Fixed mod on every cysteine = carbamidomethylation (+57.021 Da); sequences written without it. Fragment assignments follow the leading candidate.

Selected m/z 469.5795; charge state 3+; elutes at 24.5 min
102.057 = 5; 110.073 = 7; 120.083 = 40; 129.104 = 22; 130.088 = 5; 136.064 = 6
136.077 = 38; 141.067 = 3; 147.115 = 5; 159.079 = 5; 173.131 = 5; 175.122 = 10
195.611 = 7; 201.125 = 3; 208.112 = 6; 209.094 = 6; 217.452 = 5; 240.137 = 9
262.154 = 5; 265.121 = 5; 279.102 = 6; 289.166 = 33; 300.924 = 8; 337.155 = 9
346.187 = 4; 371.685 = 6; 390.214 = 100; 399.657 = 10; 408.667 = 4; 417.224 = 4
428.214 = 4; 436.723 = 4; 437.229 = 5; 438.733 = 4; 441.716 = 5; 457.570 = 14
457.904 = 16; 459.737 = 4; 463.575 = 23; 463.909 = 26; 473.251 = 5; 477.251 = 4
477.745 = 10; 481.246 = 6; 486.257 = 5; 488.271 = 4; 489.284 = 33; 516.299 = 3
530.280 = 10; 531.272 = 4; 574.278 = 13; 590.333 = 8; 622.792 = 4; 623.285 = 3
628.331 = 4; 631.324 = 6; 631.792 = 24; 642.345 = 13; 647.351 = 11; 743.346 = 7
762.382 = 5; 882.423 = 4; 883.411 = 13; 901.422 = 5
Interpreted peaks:
175.122	y1+
289.166	y3+
390.214	y4+
195.611	y4++
489.284	y5+
590.333	y6+
647.351	y7+
762.382	y8+
631.324	y12-NH3++
208.112	b2-H2O+
209.094	b2-NH3+
337.155	b3-NH3+
743.346	b6-NH3+
371.685	b6-H2O++
901.422	b8-NH3+
463.575	parent-H2O+++
141.067	GT-H2O internal
159.079	GT internal
173.131	TV-CO internal
201.125	TV internal
279.102	YD internal
136.077	immonium Y
463.909	parent-H2O+++ isotope
Top hit: QPQKYDGTVTGGR (confidence 99%)
Modifications: none
Chemical formula: C59H95N19O21
Backbone bonds with an ion: 7 of 12
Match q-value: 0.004
Measured neutral mass: 1405.717 Da
Residues whose order the peaks leave open: Q1-Y5

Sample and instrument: The sample: material: bacterial cells; medium: meat simulation medium; time: exponential growth phase. Protein cleavage by trypsin. Spectra were acquired by HCD fragmentation; the instrument was Q Exactive HF-X.